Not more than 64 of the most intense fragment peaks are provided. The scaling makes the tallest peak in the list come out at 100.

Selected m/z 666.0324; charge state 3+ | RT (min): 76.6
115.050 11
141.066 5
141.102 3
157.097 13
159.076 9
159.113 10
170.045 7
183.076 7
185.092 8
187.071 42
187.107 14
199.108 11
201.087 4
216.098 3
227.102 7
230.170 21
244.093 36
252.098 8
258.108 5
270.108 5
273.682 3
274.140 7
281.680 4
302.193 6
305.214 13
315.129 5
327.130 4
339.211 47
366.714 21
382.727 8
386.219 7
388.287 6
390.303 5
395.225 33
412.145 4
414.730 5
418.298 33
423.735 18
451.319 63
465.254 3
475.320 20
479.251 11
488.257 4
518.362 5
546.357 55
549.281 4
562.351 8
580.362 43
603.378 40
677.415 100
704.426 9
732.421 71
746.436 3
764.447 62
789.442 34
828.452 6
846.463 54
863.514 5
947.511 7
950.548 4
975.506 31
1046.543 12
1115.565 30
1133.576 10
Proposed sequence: (+304.21)-LGAGEGGEASVSPEK(+304.21)
Assignment confidence: 0.99
Competing matches: nothing close
PTMs: a TMTpro tag on the N-terminus and a TMTpro tag on K15
Precursor error: -0.8 ppm
Matched intensity: 85%
Backbone bonds with an ion: 14 of 14
Species: Homo sapiens
Identified fragments: 115.050 is int(GG) | 141.066 is int(AS-H2O) | 157.097 is int(SP-CO) | 159.076 is int(AS) | 159.113 is int(SV-CO) | 183.076 is int(EA-H2O) | 185.092 is int(SP) | 187.071 is int(GE) | 187.107 is int(SV) | 199.108 is int(PE-CO) | 201.087 is int(EA) | 227.102 is int(PE) | 244.093 is int(GEG) | 258.108 is int(AGE) | 274.140 is int(SVS) | 281.680 is y2-H2O^2 | 305.214 is cleaved tag | 315.129 is int(GAGE) | 339.211 is y3^2 | 382.727 is y4^2 | 390.303 is a1 | 418.298 is b1 | 451.319 is y1 | 475.320 is b2 | 518.362 is a3 | 546.357 is b3 | 562.351 is y2-H2O | 580.362 is y2 | 603.378 is b4 | 677.415 is y3 | 704.426 is a5 | 732.421 is b5 | 746.436 is y4-H2O | 764.447 is y4 | 789.442 is b6 | 828.452 is b7-H2O | 846.463 is b7 | 863.514 is y5 | 947.511 is a8 | 950.548 is y6 | 975.506 is b8 | 1046.543 is b9 | 1115.565 is b10-H2O | 1133.576 is b10

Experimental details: The sample was taken from Homo sapiens. Protease for the digest: trypsin. Acquisition details: instrument Orbitrap Exploris 480, fragmentation HCD.